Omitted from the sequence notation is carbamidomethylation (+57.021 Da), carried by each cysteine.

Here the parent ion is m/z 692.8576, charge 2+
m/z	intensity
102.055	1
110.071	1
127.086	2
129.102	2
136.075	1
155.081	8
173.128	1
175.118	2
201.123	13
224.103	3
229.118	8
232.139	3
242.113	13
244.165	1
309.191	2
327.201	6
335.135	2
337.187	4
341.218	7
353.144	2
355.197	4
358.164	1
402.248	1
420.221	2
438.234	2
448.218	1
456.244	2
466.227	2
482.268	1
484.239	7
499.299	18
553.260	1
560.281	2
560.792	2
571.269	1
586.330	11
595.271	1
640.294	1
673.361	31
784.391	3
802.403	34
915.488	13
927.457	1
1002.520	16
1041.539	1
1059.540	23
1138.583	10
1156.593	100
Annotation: 175.118: y1, 232.139: y2, 402.248: y4, 499.299: y5, 586.330: y6, 673.361: y7, 337.187: y7 2+, 802.403: y8, 915.488: y9, 1002.520: y10, 1059.540: y11, 1156.593: y12, 229.118: b2, 482.268: y5-NH3, 784.391: y8-H2O, 1041.539: y11-H2O, 1138.583: y12-H2O, 201.123: a2, 127.086: internal-PG-CO, 155.081: internal-PG, 224.103: internal-PGS-H2O, 242.113: internal-PGS, 355.197: internal-PGSL, 484.239: internal-PGSLE, 571.269: internal-PGSLES, 102.055: imm E
Best candidate: VEPGSLESSPGLGR
Estimated confidence: near certain
Not ruled out: none found
Formula: C58H97N17O22 | Precursor mass error: +0.9 ppm | Intensity explained: 88% | Bond coverage: 11 of 13 | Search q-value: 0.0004 | Precursor neutral mass: 1383.701 Da | Order not fixed by the main ion series: V1-E2, G11-L12

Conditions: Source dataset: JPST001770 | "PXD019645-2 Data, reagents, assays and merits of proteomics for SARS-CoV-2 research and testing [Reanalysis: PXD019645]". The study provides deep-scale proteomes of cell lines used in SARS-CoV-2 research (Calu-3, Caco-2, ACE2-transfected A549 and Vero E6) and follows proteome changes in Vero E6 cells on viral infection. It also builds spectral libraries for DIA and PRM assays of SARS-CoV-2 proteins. The sample was digested using trypsin. Measurements were performed with Orbitrap Fusion Lumos as the instrument.